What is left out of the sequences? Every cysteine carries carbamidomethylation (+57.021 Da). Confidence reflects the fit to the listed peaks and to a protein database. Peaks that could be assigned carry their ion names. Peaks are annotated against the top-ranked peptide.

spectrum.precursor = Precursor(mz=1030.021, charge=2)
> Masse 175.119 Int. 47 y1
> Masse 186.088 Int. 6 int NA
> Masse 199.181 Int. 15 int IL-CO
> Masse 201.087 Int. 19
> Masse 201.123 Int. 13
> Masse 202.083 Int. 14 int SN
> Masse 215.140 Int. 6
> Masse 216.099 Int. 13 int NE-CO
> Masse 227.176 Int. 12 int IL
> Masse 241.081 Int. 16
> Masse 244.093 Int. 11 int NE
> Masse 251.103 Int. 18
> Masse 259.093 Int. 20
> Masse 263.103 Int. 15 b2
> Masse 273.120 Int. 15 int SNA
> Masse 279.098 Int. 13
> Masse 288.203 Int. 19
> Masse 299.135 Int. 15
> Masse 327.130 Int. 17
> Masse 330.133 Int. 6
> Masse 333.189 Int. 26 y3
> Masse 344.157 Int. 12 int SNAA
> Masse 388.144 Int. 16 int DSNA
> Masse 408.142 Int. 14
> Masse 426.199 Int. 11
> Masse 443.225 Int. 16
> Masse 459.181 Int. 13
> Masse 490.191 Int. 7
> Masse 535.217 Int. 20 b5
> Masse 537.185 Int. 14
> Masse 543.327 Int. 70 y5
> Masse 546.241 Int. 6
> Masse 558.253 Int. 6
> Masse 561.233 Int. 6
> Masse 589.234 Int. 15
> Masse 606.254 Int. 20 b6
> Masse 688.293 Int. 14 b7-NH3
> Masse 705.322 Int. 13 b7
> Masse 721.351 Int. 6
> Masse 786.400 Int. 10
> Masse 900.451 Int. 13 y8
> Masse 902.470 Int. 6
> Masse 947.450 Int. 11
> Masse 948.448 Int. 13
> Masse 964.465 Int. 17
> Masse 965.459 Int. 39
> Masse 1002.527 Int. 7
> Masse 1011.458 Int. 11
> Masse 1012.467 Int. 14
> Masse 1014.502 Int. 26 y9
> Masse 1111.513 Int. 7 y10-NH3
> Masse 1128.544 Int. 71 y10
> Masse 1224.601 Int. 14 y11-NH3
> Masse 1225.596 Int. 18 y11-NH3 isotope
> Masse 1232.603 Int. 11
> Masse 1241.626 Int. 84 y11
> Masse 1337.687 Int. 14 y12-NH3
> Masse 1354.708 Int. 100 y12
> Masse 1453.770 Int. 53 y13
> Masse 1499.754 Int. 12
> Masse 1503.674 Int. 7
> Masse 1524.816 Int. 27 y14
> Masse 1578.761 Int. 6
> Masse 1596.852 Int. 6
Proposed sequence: FDSNAAVILNNNNEPIGTR
Match confidence: 99%
Alternatives: none
Elemental formula: C87H139N27O31 | Theoretical neutral mass: 2058.0130 Da | Intensity explained: 63% | Backbone bonds with an ion: 11 of 18 | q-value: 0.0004 | Precursor neutral mass: 2058.027 Da

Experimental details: Peptides were generated by digestion with trypsin. Instrument for these spectra: Q Exactive.